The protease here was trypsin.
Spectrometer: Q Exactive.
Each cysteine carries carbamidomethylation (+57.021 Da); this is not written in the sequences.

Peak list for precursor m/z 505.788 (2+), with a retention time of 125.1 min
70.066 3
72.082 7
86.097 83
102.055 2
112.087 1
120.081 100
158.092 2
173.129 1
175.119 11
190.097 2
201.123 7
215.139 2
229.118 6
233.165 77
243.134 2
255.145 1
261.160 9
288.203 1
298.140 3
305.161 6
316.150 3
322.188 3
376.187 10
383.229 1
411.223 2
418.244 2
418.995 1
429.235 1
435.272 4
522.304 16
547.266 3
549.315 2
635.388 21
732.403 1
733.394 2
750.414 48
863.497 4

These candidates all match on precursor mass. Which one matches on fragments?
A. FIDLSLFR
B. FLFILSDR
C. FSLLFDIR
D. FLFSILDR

Selected: A, FIDLSLFR. Matches (b and y ions) = 9 for A, 4 for B, 3 for C and 4 for D.

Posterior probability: 0.99
Ion assignments:
* 175.12 = y1
* 322.19 = y2
* 435.27 = y3
* 522.30 = y4
* 635.39 = y5
* 750.41 = y6
* 863.50 = y7
* 261.16 = b2
* 376.19 = b3
* 158.09 = y1-NH3
* 305.16 = y2-NH3
* 418.24 = y3-NH3
* 732.40 = y6-H2O
* 733.39 = y6-NH3
* 233.17 = a2
* 173.13 = int. LS-CO
* 201.12 = int. LS
* 229.12 = int. ID
* 298.14 = int. DLS-H2O
* 316.15 = int. DLS
* 429.24 = int. IDLS
* 86.10 = Imm-L/I
* 112.09 = Imm-R-NH3
* 120.08 = Imm-F